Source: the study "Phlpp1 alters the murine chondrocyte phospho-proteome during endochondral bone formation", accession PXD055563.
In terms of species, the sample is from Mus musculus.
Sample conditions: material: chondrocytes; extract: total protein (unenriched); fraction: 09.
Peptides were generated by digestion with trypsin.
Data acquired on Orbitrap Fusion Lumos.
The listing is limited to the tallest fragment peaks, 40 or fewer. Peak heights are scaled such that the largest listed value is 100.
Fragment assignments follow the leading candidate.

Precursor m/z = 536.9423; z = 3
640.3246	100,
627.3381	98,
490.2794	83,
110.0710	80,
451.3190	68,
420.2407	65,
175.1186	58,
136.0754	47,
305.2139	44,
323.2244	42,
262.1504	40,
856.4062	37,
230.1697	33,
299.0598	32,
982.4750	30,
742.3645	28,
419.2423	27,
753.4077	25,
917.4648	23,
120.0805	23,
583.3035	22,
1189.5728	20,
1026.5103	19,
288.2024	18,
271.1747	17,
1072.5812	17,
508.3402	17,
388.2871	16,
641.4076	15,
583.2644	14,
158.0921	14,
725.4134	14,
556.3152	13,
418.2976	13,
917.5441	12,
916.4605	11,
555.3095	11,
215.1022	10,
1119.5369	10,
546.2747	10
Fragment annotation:
y1 +R: 175.1186
y2 +L: 288.2024
y3 +M: 419.2423
y4 +A: 490.2794
y5 +H: 627.3381
y6 +D: 742.3645
y7 +N: 856.4062
y9 +GL: 1026.5103
y10 +Y: 1189.5728
b1 +[TMTpro]-D: 420.2407
b2 +Y: 583.3035
b3 +G: 640.3246
b4 +L: 753.4077
b6 +ND: 982.4750
b7 +H: 1119.5369
y1-NH3: 158.0921
y2-NH3: 271.1747
a2: 555.3095
a4: 725.4134
imm H: 110.0710
imm Y: 136.0754
whole tag: 305.2139
Putative peptide: [TMTpro]-DYGLNDHAMLR (almost certain, 99%)
Modifications: a TMTpro tag on the N-terminus; Elemental formula: C63[13C]7H110N18[15N]2O21S; Monoisotopic mass: 1607.8051 Da; Error: +0.0 ppm; Bonds covered: 10 of 10; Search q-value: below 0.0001; Source protein: tRNA N(3)-cytidine methyltransferase METTL6 (Mettl6, Q8BVH9); Protein positions: 189-199; Species: Mus musculus; Order taken from the database: none